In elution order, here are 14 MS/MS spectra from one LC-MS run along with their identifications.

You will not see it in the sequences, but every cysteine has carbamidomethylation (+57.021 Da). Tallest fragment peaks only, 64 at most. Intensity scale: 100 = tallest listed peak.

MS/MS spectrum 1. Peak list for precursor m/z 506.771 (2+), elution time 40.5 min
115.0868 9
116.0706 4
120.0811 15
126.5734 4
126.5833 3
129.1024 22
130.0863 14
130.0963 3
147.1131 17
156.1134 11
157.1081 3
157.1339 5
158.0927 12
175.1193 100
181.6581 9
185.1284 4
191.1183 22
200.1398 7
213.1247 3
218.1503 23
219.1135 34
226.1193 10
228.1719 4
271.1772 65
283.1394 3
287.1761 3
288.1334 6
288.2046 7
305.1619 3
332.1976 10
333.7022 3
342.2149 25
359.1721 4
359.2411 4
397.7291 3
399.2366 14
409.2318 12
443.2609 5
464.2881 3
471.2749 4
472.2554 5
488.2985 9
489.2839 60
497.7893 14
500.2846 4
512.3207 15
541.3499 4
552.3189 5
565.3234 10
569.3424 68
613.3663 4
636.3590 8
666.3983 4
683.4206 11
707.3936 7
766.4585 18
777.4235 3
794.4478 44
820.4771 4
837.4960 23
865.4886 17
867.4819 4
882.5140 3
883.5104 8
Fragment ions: y1 +R 175.1193, y3 +PH 409.2318, y5 +GV 565.3234, y6 +A 636.3590, y7 +A 707.3936, b2 +AF 219.1135, y1-H2O 157.1081, y1-NH3 158.0927, b3-H2O 288.1334, b4-H2O 359.1721, a2 191.1183, imm(F) 120.0811
Candidate: AFSAAGVPHR (confidence 0.99)
Modified residues: none; Intensity explained: 27%; Bonds covered: 6 of 9
Probably co-isolated: RLELGPQAK, charge 2, m/z 506.30; its peaks: y1 147.1131, y2 218.1503, b3 399.2366, y4 443.2609, y5 500.2846, b4 512.3207, b5 569.3424, y6 613.3663, b6 666.3983, b8 865.4886

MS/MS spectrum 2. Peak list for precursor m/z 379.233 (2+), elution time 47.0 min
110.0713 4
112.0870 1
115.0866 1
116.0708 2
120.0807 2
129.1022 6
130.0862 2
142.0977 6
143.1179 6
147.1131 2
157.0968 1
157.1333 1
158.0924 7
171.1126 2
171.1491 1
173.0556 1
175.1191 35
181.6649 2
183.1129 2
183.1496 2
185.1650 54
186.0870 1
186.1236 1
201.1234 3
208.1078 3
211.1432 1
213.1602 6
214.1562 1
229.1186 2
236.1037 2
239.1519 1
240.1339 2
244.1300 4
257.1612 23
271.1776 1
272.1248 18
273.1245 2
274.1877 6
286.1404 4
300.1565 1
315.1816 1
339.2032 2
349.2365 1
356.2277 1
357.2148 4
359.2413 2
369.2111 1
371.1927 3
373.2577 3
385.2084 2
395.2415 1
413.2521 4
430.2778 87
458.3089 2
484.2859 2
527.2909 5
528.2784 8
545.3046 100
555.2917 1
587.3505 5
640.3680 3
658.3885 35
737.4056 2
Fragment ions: y1 +R 175.1191, y2 +V 274.1877, y3 +V 373.2577, y4 +G 430.2778, y5 +D 545.3046, y6 +L 658.3885, b2 +VL 213.1602, b4 +DG 385.2084, y1-NH3 158.0924, y2-NH3 257.1612, y3-NH3 356.2277, y4-NH3 413.2521, y5-H2O 527.2909, y5-NH3 528.2784, a2 185.1650, a4 357.2148, GV-CO internal 129.1022, GV internal 157.0968, DG internal 173.0556, LD-CO internal 201.1234, LD internal 229.1186, DGV internal 272.1248, LDG internal 286.1404, DGVV internal 371.1927, imm(R-NH3) 112.0870
Candidate: VLDGVVR (confidence 0.99)
Modified residues: none; Intensity explained: 84%; Bonds covered: 6 of 6

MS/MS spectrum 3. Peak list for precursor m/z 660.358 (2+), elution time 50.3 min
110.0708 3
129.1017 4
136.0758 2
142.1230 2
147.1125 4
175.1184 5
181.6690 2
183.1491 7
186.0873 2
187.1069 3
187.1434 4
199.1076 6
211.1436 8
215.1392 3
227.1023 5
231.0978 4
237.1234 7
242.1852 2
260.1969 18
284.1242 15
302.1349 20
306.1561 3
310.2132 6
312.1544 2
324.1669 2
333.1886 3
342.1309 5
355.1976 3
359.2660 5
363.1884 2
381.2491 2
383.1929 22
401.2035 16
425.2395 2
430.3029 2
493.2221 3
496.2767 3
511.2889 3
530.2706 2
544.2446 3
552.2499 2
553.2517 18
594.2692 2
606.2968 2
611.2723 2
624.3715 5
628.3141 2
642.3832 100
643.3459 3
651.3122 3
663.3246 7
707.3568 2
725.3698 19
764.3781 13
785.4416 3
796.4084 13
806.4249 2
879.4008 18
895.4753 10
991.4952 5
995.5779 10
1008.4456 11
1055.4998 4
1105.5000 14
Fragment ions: y1 +R 175.1184, y3 +TG 333.1886, y6 +SHA 628.3141, y7 +P 725.3698, y7++ 363.1884, y8 +A 796.4084, y9 +V 895.4753, b3 +DVP 312.1544, b4 +L 425.2395, y7-H2O 707.3568, a2 187.1069, imm(H) 110.0708
Candidate: DVPLVAPSHATGR (confidence 0.90)
Modified residues: none; Intensity explained: 14%; Bonds covered: 7 of 12
Probably co-isolated: LTPEDTGLCSAR, charge 2, m/z 660.32; its peaks: b2 215.1392, y4 493.2221, y6 663.3246, y7 764.3781, y8 879.4008, y9 1008.4456, y10 1105.5000

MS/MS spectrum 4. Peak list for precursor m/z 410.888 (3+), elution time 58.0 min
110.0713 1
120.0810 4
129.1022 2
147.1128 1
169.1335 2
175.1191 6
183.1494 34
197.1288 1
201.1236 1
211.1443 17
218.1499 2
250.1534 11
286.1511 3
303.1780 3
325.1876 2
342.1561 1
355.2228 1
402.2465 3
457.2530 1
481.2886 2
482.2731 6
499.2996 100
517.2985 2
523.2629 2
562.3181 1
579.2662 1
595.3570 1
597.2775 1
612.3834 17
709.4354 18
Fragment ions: y1 +K 147.1128, y2 +A 218.1499, y5 +ADI 517.2985, b3 +GFH 342.1561, y1-H2O 129.1022, y2-NH3 201.1236, b6-H2O 597.2775, imm(H) 110.0713, imm(F) 120.0810
Candidate: GFHATTVADIAK (confidence 0.90)
Modified residues: none; Intensity explained: 6%; Bonds covered: 4 of 11
Probably co-isolated: LPIPVQR, charge 2, m/z 411.76; its peaks: y1 175.1191, b2 211.1443, y2 303.1780, y3 402.2465, y4 499.2996, y5 612.3834, y6 709.4354

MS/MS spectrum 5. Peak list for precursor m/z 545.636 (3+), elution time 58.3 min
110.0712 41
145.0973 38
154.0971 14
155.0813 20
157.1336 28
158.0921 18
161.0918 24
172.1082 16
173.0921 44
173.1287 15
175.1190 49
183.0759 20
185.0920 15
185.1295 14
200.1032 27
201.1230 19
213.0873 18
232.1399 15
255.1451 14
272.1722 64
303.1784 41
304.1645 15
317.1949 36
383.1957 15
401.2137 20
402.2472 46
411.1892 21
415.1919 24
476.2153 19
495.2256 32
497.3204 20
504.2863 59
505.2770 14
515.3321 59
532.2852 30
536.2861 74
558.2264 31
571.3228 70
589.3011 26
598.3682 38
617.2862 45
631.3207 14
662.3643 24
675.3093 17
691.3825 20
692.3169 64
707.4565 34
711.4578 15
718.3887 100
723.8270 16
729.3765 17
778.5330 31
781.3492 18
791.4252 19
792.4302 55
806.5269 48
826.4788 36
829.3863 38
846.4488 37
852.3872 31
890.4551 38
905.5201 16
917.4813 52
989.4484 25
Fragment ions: y1 +R 175.1190, y6 532.2852, y7 +C 692.3169, y8++ +H 415.1919, b4 497.3204, b6 +PL 707.4565, b7 +V 806.5269, y1-NH3 158.0921, y4-NH3 401.2137, a7 778.5330, imm(H) 110.0712
Candidate: RVQLPLVHCGGAATR (confidence 0.90)
Modified residues: only the fixed ones; Intensity explained: 19%; Bonds covered: 6 of 14

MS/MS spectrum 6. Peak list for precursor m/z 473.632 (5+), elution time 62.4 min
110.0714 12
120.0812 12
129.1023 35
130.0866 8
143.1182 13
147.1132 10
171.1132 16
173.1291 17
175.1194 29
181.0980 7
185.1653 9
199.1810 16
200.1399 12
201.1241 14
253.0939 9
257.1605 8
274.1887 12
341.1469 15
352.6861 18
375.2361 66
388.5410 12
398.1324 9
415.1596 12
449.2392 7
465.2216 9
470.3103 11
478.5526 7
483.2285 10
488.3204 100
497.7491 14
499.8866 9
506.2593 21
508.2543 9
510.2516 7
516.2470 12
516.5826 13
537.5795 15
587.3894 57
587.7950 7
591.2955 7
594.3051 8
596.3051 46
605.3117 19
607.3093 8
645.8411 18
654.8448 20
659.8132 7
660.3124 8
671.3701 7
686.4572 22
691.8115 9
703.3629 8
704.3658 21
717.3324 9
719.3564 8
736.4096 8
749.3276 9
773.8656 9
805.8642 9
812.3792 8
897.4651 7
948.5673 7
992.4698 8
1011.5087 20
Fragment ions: y1 +K 147.1132, y11++ 691.8115, y12++ +D 749.3276, y12+++ 499.8866, y13++ +L 805.8642, y13+++ 537.5795, b4 415.1596, y1-H2O 129.1023, y1-NH3 130.0866, y11-CH4SO++ 659.8132, y13-CH4SO++ 773.8656, b4-NH3 398.1324, b7-H2O 736.4096, imm(H) 110.0714, y11-CH4SO++ isotope 660.3124
Candidate: DQNGLLILDHDEHM[Oxidation]RPDTTK (confidence 0.90)
Modified residues: oxidation on M14; Intensity explained: 17%; Bonds covered: 5 of 19
Probably co-isolated: AKVEKDPENPTVVLTVR, charge 4, m/z 474.52; its peaks: y1 175.1194, b2 200.1399, y2 274.1887, y3 375.2361, y4 488.3204, y5 587.3894, b6 671.3701, y6 686.4572, b8 897.4651, b9 1011.5087

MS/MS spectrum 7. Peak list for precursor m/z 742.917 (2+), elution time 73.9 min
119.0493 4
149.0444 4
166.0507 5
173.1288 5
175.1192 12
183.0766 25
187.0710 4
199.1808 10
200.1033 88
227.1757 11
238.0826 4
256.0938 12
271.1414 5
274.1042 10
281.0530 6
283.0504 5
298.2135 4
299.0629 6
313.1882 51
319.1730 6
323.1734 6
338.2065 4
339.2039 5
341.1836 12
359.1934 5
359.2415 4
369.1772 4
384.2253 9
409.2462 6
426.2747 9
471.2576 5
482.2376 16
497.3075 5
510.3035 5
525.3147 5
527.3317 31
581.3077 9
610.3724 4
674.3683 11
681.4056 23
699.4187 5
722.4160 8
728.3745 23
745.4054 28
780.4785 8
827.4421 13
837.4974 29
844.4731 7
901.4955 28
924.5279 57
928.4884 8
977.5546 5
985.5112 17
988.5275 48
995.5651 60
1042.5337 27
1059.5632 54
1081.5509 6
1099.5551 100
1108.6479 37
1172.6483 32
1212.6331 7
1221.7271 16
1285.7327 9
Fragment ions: y1 +R 175.1192, y3 +AL 359.2415, y5 +PA 527.3317, y6 +M[Oxidation] 674.3683, y7 +A 745.4054, y8 +V 844.4731, y9 +G 901.4955, y10 +S 988.5275, y11 +A 1059.5632, y12 +L 1172.6483, y13 +I 1285.7327, b2 +AQ 200.1033, b3 +I 313.1882, b4 +L 426.2747, b5 +A 497.3075, y5-NH3 510.3035, y6-CH4SO 610.3724, y7-CH4SO 681.4056, y7-NH3 728.3745, y8-CH4SO 780.4785, y8-NH3 827.4421, y9-CH4SO 837.4974, y10-CH4SO 924.5279, y11-CH4SO 995.5651, y11-NH3 1042.5337, y12-CH4SO 1108.6479, y13-CH4SO 1221.7271, b2-NH3 183.0766, b4-NH3 409.2462, b8-H2O 722.4160, IL-CO internal 199.1808, IL internal 227.1757, ILA internal 298.2135
Candidate: AQILASGVAM[Oxidation]PAALR (confidence 0.99)
Modified residues: oxidation on M10; Intensity explained: 72%; Bonds covered: 11 of 14
Probably co-isolated: EGSIGGGTVFVYSGR, charge 2, m/z 743.37; its peaks: b2 187.0710, b3 274.1042, y3 319.1730, y4 482.2376, y5 581.3077, y8 928.4884, y9 985.5112, y11 1099.5551, y12 1212.6331

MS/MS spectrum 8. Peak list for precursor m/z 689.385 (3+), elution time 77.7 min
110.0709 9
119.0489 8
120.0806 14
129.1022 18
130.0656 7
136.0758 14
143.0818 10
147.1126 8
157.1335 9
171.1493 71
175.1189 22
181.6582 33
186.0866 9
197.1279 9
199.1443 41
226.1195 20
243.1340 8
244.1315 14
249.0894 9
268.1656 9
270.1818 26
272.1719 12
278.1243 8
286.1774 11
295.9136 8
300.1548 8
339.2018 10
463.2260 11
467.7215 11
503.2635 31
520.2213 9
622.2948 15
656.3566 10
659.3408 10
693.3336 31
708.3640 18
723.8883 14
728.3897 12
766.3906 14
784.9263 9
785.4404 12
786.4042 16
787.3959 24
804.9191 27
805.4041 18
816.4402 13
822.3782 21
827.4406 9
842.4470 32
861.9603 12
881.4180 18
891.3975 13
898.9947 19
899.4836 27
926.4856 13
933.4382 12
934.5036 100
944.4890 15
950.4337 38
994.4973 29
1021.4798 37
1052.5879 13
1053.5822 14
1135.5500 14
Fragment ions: y1 +K 147.1126, y6 816.4402, y12++ 728.3897, y13++ +I 784.9263, y14++ +D 842.4470, y15++ +I 898.9947, y16++ +A 934.5036, b2 +VV 199.1443, b3 +A 270.1818, y1-H2O 129.1022, a2 171.1493, AID internal 300.1548, imm(H) 110.0709, imm(Y) 136.0758
Candidate: VVAIDISRPALDHQQYLK (confidence 0.90)
Modified residues: none; Intensity explained: 33%; Bonds covered: 7 of 17

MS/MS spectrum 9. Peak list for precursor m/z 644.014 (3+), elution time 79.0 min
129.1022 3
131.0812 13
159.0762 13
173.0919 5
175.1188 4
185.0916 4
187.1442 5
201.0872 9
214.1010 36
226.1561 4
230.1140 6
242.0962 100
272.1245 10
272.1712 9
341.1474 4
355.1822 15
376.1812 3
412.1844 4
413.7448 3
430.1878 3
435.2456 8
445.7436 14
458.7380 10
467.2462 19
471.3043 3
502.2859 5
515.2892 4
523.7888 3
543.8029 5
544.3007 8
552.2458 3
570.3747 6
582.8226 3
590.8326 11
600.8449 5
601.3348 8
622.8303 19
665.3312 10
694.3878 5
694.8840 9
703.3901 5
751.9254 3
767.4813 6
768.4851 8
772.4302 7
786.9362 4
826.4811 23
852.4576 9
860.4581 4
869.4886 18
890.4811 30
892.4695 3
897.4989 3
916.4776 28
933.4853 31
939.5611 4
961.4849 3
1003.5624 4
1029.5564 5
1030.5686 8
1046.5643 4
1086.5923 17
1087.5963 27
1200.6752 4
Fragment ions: y1 +R 175.1188, y2 +P 272.1712, y4 +AK 471.3043, y5 +V 570.3747, y7 +SD 772.4302, y9 +GS 916.4776, y9++ 458.7380, y10 +L 1029.5564, y10++ 515.2892, y11 +G 1086.5923, y11++ 543.8029, y14++ +STI 694.3878, b2 +SA 159.0762, b3 +A 230.1140, b5 +EA 430.1878, b4-H2O 341.1474, b5-H2O 412.1844, a2 131.0812, AAE internal 272.1245
Candidate: SAAEALSTIGLGSSDVAKPR (confidence 0.99)
Modified residues: none; Intensity explained: 23%; Bonds covered: 12 of 19

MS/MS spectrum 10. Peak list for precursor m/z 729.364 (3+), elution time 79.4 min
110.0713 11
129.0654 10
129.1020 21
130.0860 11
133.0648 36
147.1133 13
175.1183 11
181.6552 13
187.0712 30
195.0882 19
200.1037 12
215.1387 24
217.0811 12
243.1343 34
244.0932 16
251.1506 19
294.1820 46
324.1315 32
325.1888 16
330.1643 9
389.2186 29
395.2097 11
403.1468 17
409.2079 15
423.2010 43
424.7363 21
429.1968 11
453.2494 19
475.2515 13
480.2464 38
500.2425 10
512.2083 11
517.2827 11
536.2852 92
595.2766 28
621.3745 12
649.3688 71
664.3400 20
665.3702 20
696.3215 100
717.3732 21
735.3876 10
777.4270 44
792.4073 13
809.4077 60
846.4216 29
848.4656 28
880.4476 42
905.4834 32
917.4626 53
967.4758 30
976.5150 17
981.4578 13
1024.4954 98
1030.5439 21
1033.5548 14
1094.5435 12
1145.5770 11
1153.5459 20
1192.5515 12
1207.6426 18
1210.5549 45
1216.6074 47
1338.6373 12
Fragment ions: y1 +K 147.1133, y2 +F 294.1820, y3 +D 409.2079, y4 +A 480.2464, y5 +D 595.2766, y6 +T 696.3215, y7 +I 809.4077, y8 +A 880.4476, y9 +S 967.4758, y10 +G 1024.4954, y11 +E 1153.5459, y12 +G 1210.5549, y14 +GA 1338.6373, b2 +GH 195.0882, b3 +E 324.1315, b4 +V 423.2010, b5 +L 536.2852, b6 +I 649.3688, b6++ 325.1888, b7 +Q 777.4270, b7++ 389.2186, b8 +A 848.4656, b8++ 424.7363, b9 +G 905.4834, b9++ 453.2494, b10 +A 976.5150, b11 +G 1033.5548, b11++ 517.2827, y1-H2O 129.1020, y1-NH3 130.0860, y12-H2O 1192.5515, b12-NH3 1145.5770, a6 621.3745, AG internal 129.0654, GE internal 187.0712, QA internal 200.1037, IT internal 215.1387, TD internal 217.0811, GEG internal 244.0932, ITD internal 330.1643, TDAD internal 403.1468, imm(H) 110.0713
Candidate: GHEVLIQAGAGEGSAITDADFK (confidence 0.99)
Modified residues: none; Intensity explained: 74%; Bonds covered: 20 of 21

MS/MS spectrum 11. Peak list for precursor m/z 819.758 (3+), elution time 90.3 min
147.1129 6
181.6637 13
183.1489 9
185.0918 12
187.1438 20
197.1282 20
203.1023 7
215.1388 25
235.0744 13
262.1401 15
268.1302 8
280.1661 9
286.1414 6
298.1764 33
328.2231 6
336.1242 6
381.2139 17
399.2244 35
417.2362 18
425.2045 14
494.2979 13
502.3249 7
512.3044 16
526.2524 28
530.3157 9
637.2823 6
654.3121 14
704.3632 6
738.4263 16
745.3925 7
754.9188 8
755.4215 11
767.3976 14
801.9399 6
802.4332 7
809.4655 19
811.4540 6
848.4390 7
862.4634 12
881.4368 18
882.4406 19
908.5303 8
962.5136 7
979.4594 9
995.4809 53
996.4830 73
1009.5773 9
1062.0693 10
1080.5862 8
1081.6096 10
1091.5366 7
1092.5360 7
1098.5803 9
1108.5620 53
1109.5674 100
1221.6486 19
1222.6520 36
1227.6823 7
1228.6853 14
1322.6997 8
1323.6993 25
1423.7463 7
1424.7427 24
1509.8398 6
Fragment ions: y1 +K 147.1129, y8 848.4390, y10 +HL 1098.5803, y14++ 754.9188, y17++ +GGT 862.4634, y19++ +SL 962.5136, b2 +SM[Oxidation] 235.0744, b3 +T 336.1242, y14++ isotope 755.4215
Candidate: SM[Oxidation]TPTSLGGTPVTIHLTVTDVDAK (confidence 0.90)
Modified residues: oxidation on M2; Intensity explained: 7%; Bonds covered: 8 of 23
Probably co-isolated: ITTTLLNNLQTYDK, charge 2, m/z 819.44; its peaks: b2 215.1388, y2 262.1401, b4 417.2362, y3 425.2045, y4 526.2524, b5 530.3157, y5 654.3121, y6 767.3976, y7 881.4368, y8 995.4809, y9 1108.5620, y10 1221.6486, y11 1322.6997, y12 1423.7463

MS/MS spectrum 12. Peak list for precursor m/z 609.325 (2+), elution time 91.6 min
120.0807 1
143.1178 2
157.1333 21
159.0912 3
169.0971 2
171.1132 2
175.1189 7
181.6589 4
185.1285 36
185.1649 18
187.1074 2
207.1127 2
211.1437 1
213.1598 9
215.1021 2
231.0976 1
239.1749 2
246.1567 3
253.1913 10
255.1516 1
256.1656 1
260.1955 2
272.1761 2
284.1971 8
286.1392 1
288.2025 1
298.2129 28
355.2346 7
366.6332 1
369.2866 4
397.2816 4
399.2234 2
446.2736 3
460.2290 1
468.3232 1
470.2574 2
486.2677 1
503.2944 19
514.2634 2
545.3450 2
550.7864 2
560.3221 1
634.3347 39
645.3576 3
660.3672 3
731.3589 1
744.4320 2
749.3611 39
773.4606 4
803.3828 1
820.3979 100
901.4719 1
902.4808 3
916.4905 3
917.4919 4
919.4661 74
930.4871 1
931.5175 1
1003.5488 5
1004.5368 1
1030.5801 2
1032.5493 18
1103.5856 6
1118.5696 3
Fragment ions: y2 +IK 260.1955, y4 +WV 545.3450, y5 +D 660.3672, y6 +I 773.4606, y7 +E 902.4808, y8 +T 1003.5488, y9 +D 1118.5696, b2 +VD 215.1021, y9-H2O++ 550.7864, a2 187.1074, imm(W) 159.0912
Candidate: VDTEIDWVIK (confidence 0.90)
Modified residues: none; Intensity explained: 6%; Bonds covered: 7 of 9
Probably co-isolated: LAIVADMGSLAR, charge 2, m/z 608.84; its peaks: y1 175.1189, b2 185.1285, y2 246.1567, b3 298.2129, b4 397.2816, y4 446.2736, y5 503.2944, y6 634.3347, y7 749.3611, y8 820.3979, y9 919.4661, y10 1032.5493, y11 1103.5856

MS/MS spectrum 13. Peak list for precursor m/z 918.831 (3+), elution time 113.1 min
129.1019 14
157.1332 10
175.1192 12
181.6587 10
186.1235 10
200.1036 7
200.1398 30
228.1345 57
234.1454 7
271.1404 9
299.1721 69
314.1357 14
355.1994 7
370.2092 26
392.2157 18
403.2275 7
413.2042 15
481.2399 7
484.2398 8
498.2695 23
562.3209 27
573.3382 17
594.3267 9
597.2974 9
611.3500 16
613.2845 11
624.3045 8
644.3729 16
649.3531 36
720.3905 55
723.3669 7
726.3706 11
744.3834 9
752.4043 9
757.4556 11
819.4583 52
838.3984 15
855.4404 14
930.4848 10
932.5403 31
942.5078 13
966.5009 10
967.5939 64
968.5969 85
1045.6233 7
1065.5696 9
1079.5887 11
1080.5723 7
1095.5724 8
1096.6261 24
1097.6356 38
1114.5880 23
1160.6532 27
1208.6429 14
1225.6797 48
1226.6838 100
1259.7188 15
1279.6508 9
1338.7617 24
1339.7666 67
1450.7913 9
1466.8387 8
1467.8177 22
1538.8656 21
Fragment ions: y2 +SK 234.1454, y4 +SA 392.2157, y6 +GL 562.3209, y7 +S 649.3531, y8 +A 720.3905, y9 +V 819.4583, y10 +L 932.5403, y11 +L 1045.6233, y12 +D 1160.6532, y13 +V 1259.7188, b7 744.3834, b17++ 855.4404, y1-H2O 129.1019, b3-H2O 314.1357, b4-H2O 413.2042, b5-H2O 484.2398, b6-H2O 613.2845, b7-H2O 726.3706, b11-H2O 1095.5724
Candidate: ETTVAELKPGSPDGIVDLLVASGLSASK (confidence 0.90)
Modified residues: none; Intensity explained: 27%; Bonds covered: 11 of 27
Probably co-isolated: NLAAQIEEPILAGLIDR, charge 2, m/z 918.52; its peaks: y1 175.1192, b2 228.1345, b3 299.1721, b4 370.2092, b5 498.2695, y5 573.3382, b6 611.3500, y6 644.3729, y7 757.4556, y9 967.5939, y11 1225.6797, y12 1338.7617

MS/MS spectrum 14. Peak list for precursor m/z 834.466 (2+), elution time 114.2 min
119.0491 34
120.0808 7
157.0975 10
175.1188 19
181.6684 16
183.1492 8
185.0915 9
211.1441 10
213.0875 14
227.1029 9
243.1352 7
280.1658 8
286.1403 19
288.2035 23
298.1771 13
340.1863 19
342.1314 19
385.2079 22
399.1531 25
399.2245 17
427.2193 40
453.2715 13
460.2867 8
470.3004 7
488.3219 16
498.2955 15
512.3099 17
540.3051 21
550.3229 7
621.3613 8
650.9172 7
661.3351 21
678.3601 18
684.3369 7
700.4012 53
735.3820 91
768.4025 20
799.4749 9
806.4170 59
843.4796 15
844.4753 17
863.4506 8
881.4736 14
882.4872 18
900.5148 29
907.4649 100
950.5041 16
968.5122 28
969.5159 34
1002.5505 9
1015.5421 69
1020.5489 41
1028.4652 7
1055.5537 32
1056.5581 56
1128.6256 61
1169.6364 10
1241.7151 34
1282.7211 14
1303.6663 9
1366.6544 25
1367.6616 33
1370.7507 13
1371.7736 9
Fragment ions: y1 +R 175.1188, y2 +L 288.2035, y4 +SL 488.3219, y6 +PD 700.4012, y7 +V 799.4749, y8 +T 900.5148, y9 +D 1015.5421, y10 +L 1128.6256, y11 +L 1241.7151, y11++ 621.3613, y12 +E 1370.7507, b2 +SP 185.0915, b3 +L 298.1771, b4 +E 427.2193, b5 +L 540.3051, b7 +LD 768.4025, y4-H2O 470.3004, b3-H2O 280.1658, b9-H2O 950.5041, a2 157.0975, a4 399.2245, a5 512.3099, PLE internal 340.1863, PLEL internal 453.2715
Candidate: SPLELLDTVPDSLLR (confidence 0.99)
Modified residues: none; Intensity explained: 38%; Bonds covered: 11 of 14
Probably co-isolated: DAVVLLPDFPVPDLR, charge 2, m/z 833.47; its peaks: b3 286.1403, b4 385.2079, b5 498.2955, y9 1055.5537

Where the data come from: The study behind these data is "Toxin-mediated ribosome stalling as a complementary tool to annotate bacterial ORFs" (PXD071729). Organism: Mycobacterium tuberculosis H37Rv. Proteins were subjected to digestion with trypsin. Acquisition instrument: Orbitrap Eclipse.